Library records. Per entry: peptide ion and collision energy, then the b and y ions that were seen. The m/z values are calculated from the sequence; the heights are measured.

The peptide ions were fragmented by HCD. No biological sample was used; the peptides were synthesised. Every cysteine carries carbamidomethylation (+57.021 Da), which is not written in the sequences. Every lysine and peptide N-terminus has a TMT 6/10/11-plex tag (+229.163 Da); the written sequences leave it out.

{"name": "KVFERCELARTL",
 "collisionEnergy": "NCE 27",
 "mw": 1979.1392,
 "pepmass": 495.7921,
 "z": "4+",
 "peak_mz": [132.102,233.150,294.218,343.752,373.574,389.251,417.286,426.918,460.288,469.932,481.807,507.627,509.777,531.306,559.858,573.372,647.832,697.366,702.414,862.445],
 "rel": [31.25,28.12,46.88,21.88,84.38,18.75,18.75,28.12,90.62,100.00,78.12,40.62,59.38,18.75,12.50,96.88,18.75,28.12,21.88,28.12],
 "ann": ["y1+","y2+","b1++","b2++","b5+++","y3+","b3++","b6+++","y4+","b7+++","b4++","b8+++","y8++","b9+++","b5++","y5+","y10++","y11++","y6+","y7+"]}

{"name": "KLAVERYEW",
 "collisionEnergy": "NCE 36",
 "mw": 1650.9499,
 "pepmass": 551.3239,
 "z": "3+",
 "peak_mz": [205.097,294.218,350.760,386.278,435.812,500.334,578.384,587.428,653.304,724.437,771.549,782.347,881.415,952.452,999.660,1065.536],
 "rel": [41.46,68.31,41.46,100.00,75.59,92.68,14.64,9.75,43.90,14.64,12.19,26.83,48.78,65.87,9.75,70.75],
 "ann": ["y1+","b1++","b2++","b3++","b4++","b5++","b6++","b1+","y4+","b8++","b3+","y5+","y6+","y7+","b5+","y8+"]}

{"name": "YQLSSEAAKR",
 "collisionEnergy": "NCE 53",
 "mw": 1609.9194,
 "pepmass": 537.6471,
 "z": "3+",
 "peak_mz": [175.119,302.211,337.729,393.234,402.250,445.766,489.283,521.292,532.377,545.825,603.414,609.854,634.376,674.451,721.408,808.440,890.526,937.483,977.558,1008.520,1090.642],
 "rel": [100.00,2.00,17.00,74.02,2.00,1.00,3.00,75.98,1.00,2.00,2.00,2.00,16.00,5.00,11.00,5.00,3.00,5.00,7.00,2.00,3.00],
 "ann": ["y1+","y3++","y4++","b1+","y5++","y6++","y7++","b2+","y2+","y8++","y3+","y9++","b3+","y4+","b4+","b5+","y6+","b6+","y7+","b7+","y8+"]}

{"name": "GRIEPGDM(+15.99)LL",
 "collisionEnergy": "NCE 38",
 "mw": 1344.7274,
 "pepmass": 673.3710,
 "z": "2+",
 "peak_mz": [132.102,245.186,287.192,391.740,420.250,443.293,477.764,551.282,607.824,661.323,685.419,954.521],
 "rel": [2.00,4.00,1.00,1.00,1.00,3.00,100.00,12.00,3.00,2.00,8.00,9.00],
 "ann": ["y1+","y2+","b1+","b5++","b6++","b2+","b7++","b8++","b9++","y6+","b4+","b7+"]}

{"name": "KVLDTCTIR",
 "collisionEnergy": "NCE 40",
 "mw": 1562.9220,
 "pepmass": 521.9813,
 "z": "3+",
 "peak_mz": [175.119,288.203,294.218,343.752,389.251,400.294,457.807,508.331,549.281,587.428,588.347,638.870,650.329,695.412,765.356,799.581,878.440,914.608,977.508,1015.655,1175.686],
 "rel": [75.98,9.00,32.01,27.00,7.00,18.99,100.00,30.00,7.00,6.00,33.01,15.00,81.98,10.00,21.00,1.00,20.00,5.00,22.00,2.00,2.00],
 "ann": ["y1+","y2+","b1++","b2++","y3+","b3++","b4++","b5++","y4+","b1+","b6++","b7++","y5+","b8++","y6+","b3+","y7+","b4+","y8+","b5+","b6+"]}

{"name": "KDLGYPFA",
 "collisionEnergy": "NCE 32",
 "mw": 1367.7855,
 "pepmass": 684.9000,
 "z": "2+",
 "peak_mz": [237.123,334.176,436.784,497.239,518.316,566.842,587.428,640.376,667.345,702.455,815.539,872.561,1035.624],
 "rel": [12.00,62.01,23.00,4.00,100.00,30.00,3.00,35.01,1.00,9.00,4.00,15.00,39.99],
 "ann": ["y2+","y3+","b4++","y4+","b5++","b6++","b1+","b7++","y6+","b2+","b3+","b4+","b5+"]}

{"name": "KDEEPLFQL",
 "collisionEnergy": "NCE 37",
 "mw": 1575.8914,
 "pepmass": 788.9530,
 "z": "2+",
 "peak_mz": [132.102,260.160,407.229,480.774,529.300,585.842,587.428,617.366,659.376,702.455,723.406,831.498,960.540,1057.593,1170.677,1317.745],
 "rel": [3.00,5.00,2.00,54.98,100.00,79.98,7.00,2.00,21.00,14.00,8.00,8.00,20.00,5.00,8.00,2.00],
 "ann": ["y1+","y2+","y3+","b4++","b5++","b6++","b1+","y5+","b7++","b2+","b8++","b3+","b4+","b5+","b6+","b7+"]}

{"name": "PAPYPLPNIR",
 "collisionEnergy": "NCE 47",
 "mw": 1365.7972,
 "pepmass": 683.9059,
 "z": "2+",
 "peak_mz": [175.119,288.203,327.223,355.221,398.260,402.246,495.313,499.299,612.383,658.376,709.436,755.429,868.513,872.499,969.552,1040.589],
 "rel": [64.99,14.00,12.00,1.00,100.00,2.00,7.00,31.01,3.00,50.98,16.00,2.00,5.00,3.00,14.00,4.00],
 "ann": ["y1+","y2+","b1+","y6++","b2+","y3+","b3+","y4+","y5+","b4+","y6+","b5+","b6+","y7+","y8+","y9+"]}

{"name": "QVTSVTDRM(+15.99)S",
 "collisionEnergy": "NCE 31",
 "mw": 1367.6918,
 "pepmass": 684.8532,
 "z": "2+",
 "peak_mz": [253.085,358.229,409.186,457.297,524.213,558.345,558.814,625.261,632.332,645.377,744.445,811.361,845.493,912.409,960.520,1011.478],
 "rel": [18.01,83.01,89.01,54.00,6.00,22.00,100.00,5.00,38.99,24.00,31.01,10.00,16.00,29.00,87.01,30.00],
 "ann": ["y2+","b1+","y3+","b2+","y4+","b3+","b8++","y5+","b9++","b4+","b5+","y7+","b6+","y8+","b7+","y9+"]}

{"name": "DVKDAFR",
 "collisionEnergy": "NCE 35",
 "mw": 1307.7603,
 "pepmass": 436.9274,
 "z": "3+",
 "peak_mz": [175.119,322.187,345.197,393.224,401.265,433.258,444.266,458.779,482.793,494.297,508.251,567.832],
 "rel": [40.99,3.00,14.00,50.98,10.00,3.00,4.00,100.00,25.00,37.99,4.00,21.00],
 "ann": ["y1+","y2+","b1+","y3+","b3++","y5++","b2+","b4++","y6++","b5++","y4+","b6++"]}

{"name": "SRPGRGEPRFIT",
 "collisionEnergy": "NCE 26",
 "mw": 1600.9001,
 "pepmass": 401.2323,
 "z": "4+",
 "peak_mz": [120.066,237.155,261.831,280.838,317.202,323.852,408.237,457.260,485.275,494.955,565.309,633.372,819.436],
 "rel": [39.53,50.00,8.14,3.49,4.65,100.00,25.59,31.40,8.14,18.60,86.04,69.78,4.65],
 "ann": ["y1+","b2++","b5+++","b6+++","b1+","b7+++","b9+++","b10+++","b7++","b11+++","y10++","y5+","y7+"]}